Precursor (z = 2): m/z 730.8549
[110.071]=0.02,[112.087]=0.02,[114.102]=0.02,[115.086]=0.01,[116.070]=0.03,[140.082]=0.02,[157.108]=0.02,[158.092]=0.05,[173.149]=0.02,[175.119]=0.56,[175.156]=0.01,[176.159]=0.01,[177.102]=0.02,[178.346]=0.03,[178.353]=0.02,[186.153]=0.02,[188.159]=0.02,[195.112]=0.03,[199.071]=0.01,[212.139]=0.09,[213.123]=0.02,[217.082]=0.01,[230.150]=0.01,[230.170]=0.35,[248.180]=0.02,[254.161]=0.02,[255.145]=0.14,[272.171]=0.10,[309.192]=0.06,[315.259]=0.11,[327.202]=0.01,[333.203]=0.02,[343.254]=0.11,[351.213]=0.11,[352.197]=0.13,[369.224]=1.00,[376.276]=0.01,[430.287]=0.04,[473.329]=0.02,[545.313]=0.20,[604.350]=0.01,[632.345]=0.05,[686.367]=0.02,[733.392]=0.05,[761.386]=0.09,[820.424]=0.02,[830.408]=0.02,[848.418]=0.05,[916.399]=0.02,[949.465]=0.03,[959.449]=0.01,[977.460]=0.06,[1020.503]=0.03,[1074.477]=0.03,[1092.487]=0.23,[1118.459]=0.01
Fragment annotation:
y1: 175.119
y2: 272.171
y3: 369.224
y8: 916.399
y10: 1118.459
b1: 343.254
b2: 430.287
b3: 545.313
b4: 632.345
b5: 761.386
b6: 848.418
b7: 977.460
b8: 1092.487
y1-H2O: 157.108
y1-NH3: 158.092
y2-H2O: 254.161
y2-NH3: 255.145
y3-H2O: 351.213
y3-NH3: 352.197
b6-H2O: 830.408
b7-H2O: 959.449
b8-H2O: 1074.477
a1: 315.259
a4: 604.350
a5: 733.392
a6: 820.424
a7: 949.465
internal PP: 195.112
internal SE-H2O: 199.071
internal SE: 217.082
R-NH3 immonium: 112.087
tag ion: 230.170
Best candidate: (+229.16)-ISDSESEDPPR
Confidence: 0.99
Monoisotopic mass: 1459.6994 Da; Precursor error: -2.8 ppm; Intensity explained: 87%; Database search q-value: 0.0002

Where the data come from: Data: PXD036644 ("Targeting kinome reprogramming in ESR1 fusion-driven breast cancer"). Species listed for the study: Homo sapiens and Mus musculus. The sample: material: patient-derived xenograft tumor; clinical group: ER-positive breast cancer; fraction: 04. Digestion of the proteins employed trypsin. MS instrument: LTQ Orbitrap | fragmentation: HCD.